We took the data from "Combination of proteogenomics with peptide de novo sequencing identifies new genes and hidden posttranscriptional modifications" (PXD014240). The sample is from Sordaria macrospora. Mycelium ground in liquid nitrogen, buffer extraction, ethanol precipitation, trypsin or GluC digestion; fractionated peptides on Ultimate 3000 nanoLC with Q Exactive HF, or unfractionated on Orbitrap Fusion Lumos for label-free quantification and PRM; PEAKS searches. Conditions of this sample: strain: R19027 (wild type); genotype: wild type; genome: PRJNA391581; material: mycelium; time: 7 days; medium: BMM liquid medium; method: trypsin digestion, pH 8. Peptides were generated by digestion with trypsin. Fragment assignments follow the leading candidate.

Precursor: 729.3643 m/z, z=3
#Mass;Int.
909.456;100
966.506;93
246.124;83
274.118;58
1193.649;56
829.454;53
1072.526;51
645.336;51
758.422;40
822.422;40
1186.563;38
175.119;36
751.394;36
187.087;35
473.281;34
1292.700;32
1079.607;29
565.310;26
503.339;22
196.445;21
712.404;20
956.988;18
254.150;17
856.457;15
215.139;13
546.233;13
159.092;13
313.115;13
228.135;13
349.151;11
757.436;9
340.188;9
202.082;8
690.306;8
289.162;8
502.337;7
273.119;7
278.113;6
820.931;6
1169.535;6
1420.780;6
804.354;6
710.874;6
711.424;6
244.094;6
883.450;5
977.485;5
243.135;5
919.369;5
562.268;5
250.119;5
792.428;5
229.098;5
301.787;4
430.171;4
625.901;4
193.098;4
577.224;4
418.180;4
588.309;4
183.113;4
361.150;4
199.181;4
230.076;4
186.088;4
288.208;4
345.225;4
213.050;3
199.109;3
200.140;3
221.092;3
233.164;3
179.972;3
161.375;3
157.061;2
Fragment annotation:
| m/z | ion |
|---|---|
| 175.119 | y1 |
| 289.162 | y2 |
| 473.281 | y4 |
| 588.309 | y5 |
| 645.336 | y6 |
| 758.422 | y7 |
| 829.454 | y8 |
| 966.506 | y9 |
| 1079.607 | y10 |
| 1193.649 | y11 |
| 1292.700 | y12 |
| 1420.780 | y13 |
| 710.874 | y13++ |
| 792.428 | y14++ |
| 820.931 | y15++ |
| 856.457 | y16++ |
| 956.988 | y18++ |
| 274.118 | b2 |
| 361.150 | b3 |
| 546.233 | b5 |
| 246.124 | a2 |
| 186.088 | internal-NA |
| 193.098 | internal-GY-CO |
| 200.140 | internal-QV-CO |
| 202.082 | internal-SN |
| 221.092 | internal-GY |
| 228.135 | internal-QV |
| 273.119 | internal-SNA |
| 349.151 | internal-GYQ |
| 159.092 | immonium W |
Suggested sequence: SWSNAGYQVNIHAIGDLANR
Est. probability: 99%
Lower-ranked matches: none in contention
Chemical formula: C95H144N30O30
Mass error: +2.1 ppm
Share of listed intensity explained: 55%
Bonds covered: 17 of 19
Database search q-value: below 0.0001
Precursor neutral mass: 2185.071 Da
Residues the ladder does not order: S1-W2, L17-A18